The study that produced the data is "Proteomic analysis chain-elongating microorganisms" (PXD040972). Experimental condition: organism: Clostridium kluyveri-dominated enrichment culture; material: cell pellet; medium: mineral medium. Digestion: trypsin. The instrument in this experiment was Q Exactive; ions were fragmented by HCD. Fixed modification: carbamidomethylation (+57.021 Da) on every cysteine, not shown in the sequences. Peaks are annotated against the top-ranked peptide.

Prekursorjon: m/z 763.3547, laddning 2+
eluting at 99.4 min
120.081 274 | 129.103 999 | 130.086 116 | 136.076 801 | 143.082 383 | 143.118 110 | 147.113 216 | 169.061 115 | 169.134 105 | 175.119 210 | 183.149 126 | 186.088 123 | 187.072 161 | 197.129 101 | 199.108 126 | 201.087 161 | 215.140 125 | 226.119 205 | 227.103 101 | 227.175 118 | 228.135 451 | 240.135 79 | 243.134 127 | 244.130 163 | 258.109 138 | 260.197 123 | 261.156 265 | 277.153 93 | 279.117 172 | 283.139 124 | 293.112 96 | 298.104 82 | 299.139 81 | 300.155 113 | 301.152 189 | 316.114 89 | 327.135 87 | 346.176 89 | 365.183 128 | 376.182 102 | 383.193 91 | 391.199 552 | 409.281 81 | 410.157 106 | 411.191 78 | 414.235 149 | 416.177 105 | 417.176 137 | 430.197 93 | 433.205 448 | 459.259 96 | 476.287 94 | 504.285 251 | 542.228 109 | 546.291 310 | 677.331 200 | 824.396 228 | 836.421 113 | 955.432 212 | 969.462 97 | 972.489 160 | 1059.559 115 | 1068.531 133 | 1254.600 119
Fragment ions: 261.156 (y2), 376.182 (y3), 433.205 (y4), 546.291 (y5), 677.331 (y6), 824.396 (y7), 955.432 (y8), 1068.531 (y9), 1254.600 (y11), 143.082 (b2), 416.177 (y4-NH3), 244.130 (a3), 258.109 (internal AEG), 298.104 (internal EGE-H2O), 300.155 (internal GEL), 301.152 (internal GDK), 316.114 (internal EGE), 410.157 (internal MFM), 414.235 (internal IGDK), 120.081 (imm. F)
Proposed peptides:
1. AAEGELMFMIGDKN - 99%
Mods: none
Elemental formula: C65H104N16O22S2
Calculated mass: 1524.6953 Da
Mass error: -0.3 ppm
Share of listed intensity explained: 33%
Cleavages seen: 10 of 13